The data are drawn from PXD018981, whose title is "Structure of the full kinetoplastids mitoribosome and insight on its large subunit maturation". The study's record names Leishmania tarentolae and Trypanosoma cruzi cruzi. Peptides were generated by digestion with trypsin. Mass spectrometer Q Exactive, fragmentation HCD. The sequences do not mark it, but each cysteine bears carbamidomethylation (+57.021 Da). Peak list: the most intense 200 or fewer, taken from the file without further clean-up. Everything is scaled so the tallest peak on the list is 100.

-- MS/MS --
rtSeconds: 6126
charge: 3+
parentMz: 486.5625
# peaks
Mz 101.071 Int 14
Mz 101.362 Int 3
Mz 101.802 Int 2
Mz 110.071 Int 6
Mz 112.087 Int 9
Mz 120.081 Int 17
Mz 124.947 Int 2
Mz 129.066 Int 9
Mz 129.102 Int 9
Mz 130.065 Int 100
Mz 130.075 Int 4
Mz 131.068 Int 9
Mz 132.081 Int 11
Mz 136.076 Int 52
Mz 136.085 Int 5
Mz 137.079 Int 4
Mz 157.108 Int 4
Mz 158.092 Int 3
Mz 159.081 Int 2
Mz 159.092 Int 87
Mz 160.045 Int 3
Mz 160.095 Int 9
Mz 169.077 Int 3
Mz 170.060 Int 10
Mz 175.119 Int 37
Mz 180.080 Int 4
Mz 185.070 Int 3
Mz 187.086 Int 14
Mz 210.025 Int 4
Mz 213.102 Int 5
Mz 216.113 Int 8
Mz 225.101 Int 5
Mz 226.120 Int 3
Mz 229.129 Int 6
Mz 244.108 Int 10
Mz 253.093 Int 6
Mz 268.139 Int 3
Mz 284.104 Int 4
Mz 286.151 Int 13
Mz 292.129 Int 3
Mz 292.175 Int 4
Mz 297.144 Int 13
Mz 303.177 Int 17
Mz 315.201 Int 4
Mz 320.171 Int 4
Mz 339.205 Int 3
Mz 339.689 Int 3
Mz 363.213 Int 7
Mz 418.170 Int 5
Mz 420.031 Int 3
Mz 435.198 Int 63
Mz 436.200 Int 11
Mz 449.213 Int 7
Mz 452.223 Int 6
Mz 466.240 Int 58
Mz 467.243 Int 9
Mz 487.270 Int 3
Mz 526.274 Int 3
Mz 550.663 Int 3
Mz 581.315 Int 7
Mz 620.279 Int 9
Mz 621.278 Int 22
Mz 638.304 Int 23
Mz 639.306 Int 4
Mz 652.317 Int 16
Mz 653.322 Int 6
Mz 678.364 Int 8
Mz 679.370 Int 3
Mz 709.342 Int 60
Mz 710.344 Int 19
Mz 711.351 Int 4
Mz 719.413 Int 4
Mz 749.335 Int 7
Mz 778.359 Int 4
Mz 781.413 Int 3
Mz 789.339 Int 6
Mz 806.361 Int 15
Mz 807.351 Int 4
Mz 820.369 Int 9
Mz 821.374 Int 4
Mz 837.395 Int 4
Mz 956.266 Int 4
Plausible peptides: {"RYDWQGWYQR": "99%"}
PTMs: none | Molecular formula: C68H88N20O17 | Error: +1.4 ppm | Explained intensity: 62% | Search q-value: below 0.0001 | Precursor neutral mass: 1456.666 Da
Interpreted peaks:
| m/z | ion |
|---|---|
| 175.119 | y1 +R |
| 303.177 | y2 +Q |
| 466.240 | y3 +Y |
| 652.317 | y4 +W |
| 709.342 | y5 +G |
| 837.395 | y6 +Q |
| 320.171 | b2 +RY |
| 435.198 | b3 +D |
| 621.278 | b4 +W |
| 749.335 | b5 +Q |
| 806.361 | b6 +G |
| 157.108 | y1-H2O |
| 158.092 | y1-NH3 |
| 286.151 | y2-NH3 |
| 449.213 | y3-NH3 |
| 820.369 | y6-NH3 |
| 418.170 | b3-NH3 |
| 789.339 | b6-NH3 |
| 292.175 | a2 |
| 778.359 | a6 |
| 216.113 | internal GW-CO |
| 244.108 | internal GW |
| 292.129 | internal YQ |
| 101.071 | Imm-Q |
| 112.087 | Imm-R-NH3 |
| 136.076 | Imm-Y |
| 159.092 | Imm-W |
| 137.079 | Imm-Y M+1 |
| 160.095 | Imm-W M+1 |
| 436.200 | b3 M+1 |
| 467.243 | y3 M+1 |
| 653.322 | y4 M+1 |
| 710.344 | y5 M+1 |
| 711.351 | y5 M+2 |
| 821.374 | y6-NH3 M+1 |